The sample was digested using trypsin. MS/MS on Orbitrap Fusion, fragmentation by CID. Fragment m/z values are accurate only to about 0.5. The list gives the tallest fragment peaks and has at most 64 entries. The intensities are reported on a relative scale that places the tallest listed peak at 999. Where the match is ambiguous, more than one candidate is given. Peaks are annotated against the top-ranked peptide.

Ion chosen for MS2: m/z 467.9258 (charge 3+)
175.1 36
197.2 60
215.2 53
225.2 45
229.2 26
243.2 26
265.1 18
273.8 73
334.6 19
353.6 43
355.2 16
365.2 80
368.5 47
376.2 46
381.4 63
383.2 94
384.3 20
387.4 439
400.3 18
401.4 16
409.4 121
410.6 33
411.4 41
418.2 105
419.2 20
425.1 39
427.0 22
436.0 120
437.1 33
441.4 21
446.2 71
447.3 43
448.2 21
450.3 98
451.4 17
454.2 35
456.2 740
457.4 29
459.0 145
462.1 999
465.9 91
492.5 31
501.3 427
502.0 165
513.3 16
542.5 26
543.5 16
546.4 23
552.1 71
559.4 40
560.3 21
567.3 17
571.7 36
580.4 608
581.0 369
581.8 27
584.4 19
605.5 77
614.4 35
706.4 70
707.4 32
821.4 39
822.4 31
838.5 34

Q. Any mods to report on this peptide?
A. No.

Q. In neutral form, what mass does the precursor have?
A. Using (m/z − 1.00728) × 3, the mass is 1400.756 Da.

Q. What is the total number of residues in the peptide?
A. Residues: 12.

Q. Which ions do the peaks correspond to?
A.
175.1,y1 +R
418.2,y3 +NE
546.4,y4 +K
409.4,y6 2+ +RD
465.9,y7 2+ +L
501.3,y8 2+ +A
580.4,y10 2+ +GT
387.4,y10 3+
243.2,b2 +EI
614.4,b11 2+
225.2,b2-H2O
383.2,b4-H2O
454.2,b5-H2O
215.2,a2
462.1,precursor-H2O 3+
384.3,b4-H2O isotope
419.2,y3 isotope

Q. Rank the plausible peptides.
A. EIGTALRDKNER
Reliability: very high

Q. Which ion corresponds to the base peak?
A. m/z: 462.1 | Ion: precursor-H2O 3+ | Description: the whole peptide after loss of water

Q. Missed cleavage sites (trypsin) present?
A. 2, C-terminal to R7 and K9.